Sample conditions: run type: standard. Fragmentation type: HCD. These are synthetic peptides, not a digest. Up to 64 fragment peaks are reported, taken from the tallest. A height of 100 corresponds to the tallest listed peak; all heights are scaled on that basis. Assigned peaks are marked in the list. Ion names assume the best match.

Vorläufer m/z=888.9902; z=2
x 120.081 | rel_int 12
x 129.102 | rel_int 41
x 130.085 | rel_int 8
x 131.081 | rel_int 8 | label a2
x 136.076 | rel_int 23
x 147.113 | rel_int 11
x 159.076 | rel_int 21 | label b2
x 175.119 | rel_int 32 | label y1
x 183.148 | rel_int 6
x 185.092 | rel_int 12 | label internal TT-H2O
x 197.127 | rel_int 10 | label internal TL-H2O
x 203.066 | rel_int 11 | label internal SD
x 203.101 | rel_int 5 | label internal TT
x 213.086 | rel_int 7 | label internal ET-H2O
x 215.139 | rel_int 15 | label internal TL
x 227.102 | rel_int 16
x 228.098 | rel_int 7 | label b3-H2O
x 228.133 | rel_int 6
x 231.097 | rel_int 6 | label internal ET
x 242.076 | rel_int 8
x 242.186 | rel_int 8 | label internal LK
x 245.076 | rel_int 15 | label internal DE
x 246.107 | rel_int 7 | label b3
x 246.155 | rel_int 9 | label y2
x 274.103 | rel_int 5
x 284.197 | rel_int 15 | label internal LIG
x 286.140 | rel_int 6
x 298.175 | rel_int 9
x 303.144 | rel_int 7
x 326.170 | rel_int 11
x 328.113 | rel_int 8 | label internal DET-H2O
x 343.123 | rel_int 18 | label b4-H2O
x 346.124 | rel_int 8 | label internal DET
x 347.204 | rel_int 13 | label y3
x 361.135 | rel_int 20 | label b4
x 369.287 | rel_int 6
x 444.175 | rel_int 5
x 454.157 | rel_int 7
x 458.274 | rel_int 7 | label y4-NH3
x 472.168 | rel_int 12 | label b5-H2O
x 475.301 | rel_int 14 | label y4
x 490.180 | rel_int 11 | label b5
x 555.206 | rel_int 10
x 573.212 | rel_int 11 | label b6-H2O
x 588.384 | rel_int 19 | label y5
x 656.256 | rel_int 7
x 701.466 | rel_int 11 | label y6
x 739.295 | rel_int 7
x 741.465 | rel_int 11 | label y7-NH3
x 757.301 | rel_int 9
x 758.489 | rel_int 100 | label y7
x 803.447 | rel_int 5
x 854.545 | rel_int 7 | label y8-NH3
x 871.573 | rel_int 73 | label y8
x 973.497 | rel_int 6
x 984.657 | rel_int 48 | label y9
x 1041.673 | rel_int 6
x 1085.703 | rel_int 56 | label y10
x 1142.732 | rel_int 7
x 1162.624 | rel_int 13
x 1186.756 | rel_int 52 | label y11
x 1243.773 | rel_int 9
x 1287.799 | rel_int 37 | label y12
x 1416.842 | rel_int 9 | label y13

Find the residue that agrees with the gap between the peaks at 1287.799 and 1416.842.
They sit 129.043 apart, and that matches glutamate (E) (residue mass 129.043).

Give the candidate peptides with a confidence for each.
TGSDETTTLIGLLKTAR 99%